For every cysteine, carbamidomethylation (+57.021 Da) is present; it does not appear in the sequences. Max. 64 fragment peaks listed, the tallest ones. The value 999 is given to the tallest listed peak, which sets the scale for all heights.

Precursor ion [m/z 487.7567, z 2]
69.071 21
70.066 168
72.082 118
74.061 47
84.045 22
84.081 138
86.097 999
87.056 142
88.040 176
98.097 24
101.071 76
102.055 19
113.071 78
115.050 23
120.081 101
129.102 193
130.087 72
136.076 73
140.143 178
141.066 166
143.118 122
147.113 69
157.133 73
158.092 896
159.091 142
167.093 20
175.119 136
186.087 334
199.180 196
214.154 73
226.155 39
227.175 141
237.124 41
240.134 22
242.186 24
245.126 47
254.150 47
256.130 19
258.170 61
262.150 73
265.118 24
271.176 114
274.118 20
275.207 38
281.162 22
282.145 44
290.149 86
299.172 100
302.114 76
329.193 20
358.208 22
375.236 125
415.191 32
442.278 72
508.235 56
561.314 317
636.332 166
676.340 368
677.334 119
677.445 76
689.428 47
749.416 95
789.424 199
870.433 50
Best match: NAIDWLSR, 99%
Modified residues: none
Formula: C43H67N13O13
Theoretical neutral mass: 973.4981 Da
Mass error: +0.7 ppm
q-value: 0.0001
Precursor neutral mass: 973.499 Da
Peak assignments:
69.071 21 unassigned
70.066 168 unassigned
72.082 118 unassigned
74.061 47 unassigned
84.045 22 unassigned
84.081 138 unassigned
86.097 999 L/I immonium
87.056 142 a1
88.040 176 D immonium
98.097 24 unassigned
101.071 76 unassigned
102.055 19 unassigned
113.071 78 unassigned
115.050 23 unassigned
120.081 101 unassigned
129.102 193 unassigned
130.087 72 unassigned
136.076 73 unassigned
140.143 178 unassigned
141.066 166 unassigned
143.118 122 unassigned
147.113 69 unassigned
157.133 73 unassigned
158.092 896 a2
159.091 142 W immonium
167.093 20 unassigned
175.119 136 y1
186.087 334 b2
199.180 196 unassigned
214.154 73 unassigned
226.155 39 unassigned
227.175 141 unassigned
237.124 41 unassigned
240.134 22 unassigned
242.186 24 unassigned
245.126 47 y2-NH3
254.150 47 unassigned
256.130 19 unassigned
258.170 61 unassigned
262.150 73 y2
265.118 24 unassigned
271.176 114 a3
274.118 20 int DW-CO
275.207 38 unassigned
281.162 22 y4 2+
282.145 44 b3-NH3
290.149 86 unassigned
299.172 100 b3
302.114 76 int DW
329.193 20 unassigned
358.208 22 y3-NH3
375.236 125 y3
415.191 32 unassigned
442.278 72 unassigned
508.235 56 unassigned
561.314 317 y4
636.332 166 unassigned
676.340 368 y5
677.334 119 unassigned
677.445 76 unassigned
689.428 47 unassigned
749.416 95 unassigned
789.424 199 y6
870.433 50 unassigned

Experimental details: Proteolytic enzyme: trypsin. Setup: Q Exactive HF, HCD.